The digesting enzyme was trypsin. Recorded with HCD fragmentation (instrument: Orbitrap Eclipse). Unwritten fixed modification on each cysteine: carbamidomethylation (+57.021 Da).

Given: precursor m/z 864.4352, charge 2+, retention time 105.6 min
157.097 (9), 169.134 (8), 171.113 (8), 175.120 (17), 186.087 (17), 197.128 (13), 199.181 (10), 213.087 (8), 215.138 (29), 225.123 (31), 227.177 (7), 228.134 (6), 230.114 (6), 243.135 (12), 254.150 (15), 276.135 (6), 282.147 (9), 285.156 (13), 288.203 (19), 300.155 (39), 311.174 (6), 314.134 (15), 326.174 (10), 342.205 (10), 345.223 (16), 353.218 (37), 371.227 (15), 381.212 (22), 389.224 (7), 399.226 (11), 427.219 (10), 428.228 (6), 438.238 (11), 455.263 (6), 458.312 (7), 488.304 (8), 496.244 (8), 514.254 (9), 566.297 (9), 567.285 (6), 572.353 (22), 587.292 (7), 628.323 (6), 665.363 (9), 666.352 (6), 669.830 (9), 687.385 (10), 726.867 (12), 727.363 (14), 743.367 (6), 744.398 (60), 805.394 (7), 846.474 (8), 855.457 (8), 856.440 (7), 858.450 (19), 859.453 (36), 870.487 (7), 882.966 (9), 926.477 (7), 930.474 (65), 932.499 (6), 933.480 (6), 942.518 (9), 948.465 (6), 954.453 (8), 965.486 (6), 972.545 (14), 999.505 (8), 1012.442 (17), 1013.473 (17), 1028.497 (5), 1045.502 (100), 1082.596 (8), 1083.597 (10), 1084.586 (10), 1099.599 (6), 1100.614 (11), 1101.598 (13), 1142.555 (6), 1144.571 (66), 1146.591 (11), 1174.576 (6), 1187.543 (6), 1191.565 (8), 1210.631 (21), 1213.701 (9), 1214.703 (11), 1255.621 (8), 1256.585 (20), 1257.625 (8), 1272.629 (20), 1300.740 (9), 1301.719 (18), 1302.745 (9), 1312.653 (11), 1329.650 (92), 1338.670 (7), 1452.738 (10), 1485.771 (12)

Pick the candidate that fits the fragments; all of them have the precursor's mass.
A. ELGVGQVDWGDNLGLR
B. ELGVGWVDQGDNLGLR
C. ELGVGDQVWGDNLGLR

Answer: A (ELGVGQVDWGDNLGLR).

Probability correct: 99%
Identified fragments: internal-GV = 157.097 | internal-LG = 171.113 | y1 = 175.120 | internal-GQ = 186.087 | a2 = 215.138 | b2-H2O = 225.123 | internal-QV = 228.134 | b2 = 243.135 | b3-H2O = 282.147 | internal-VGQ = 285.156 | y2 = 288.203 | b3 = 300.155 | y3 = 345.223 | a4 = 371.227 | b4-H2O = 381.212 | b4 = 399.226 | b5-H2O = 438.238 | y4 = 458.312 | y9-H2O(2+) = 514.254 | b6-H2O = 566.297 | b6-NH3 = 567.285 | y5 = 572.353 | b7-H2O = 665.363 | b7-NH3 = 666.352 | y6 = 687.385 | y7-NH3 = 727.363 | y14(2+) = 743.367 | y7 = 744.398 | y8 = 930.474 | y9-NH3 = 1028.497 | y9 = 1045.502 | y10 = 1144.571 | y11-NH3 = 1255.621 | y11 = 1272.629 | y12-NH3 = 1312.653 | y12 = 1329.650 | y14 = 1485.771
Further peaks fit a co-eluting peptide: TPDLSIQLPSADLEVK [z=2] - b3 = 314.134 | b4 = 427.219 | y4 = 488.304 | y8 = 858.450 | y10 = 1099.599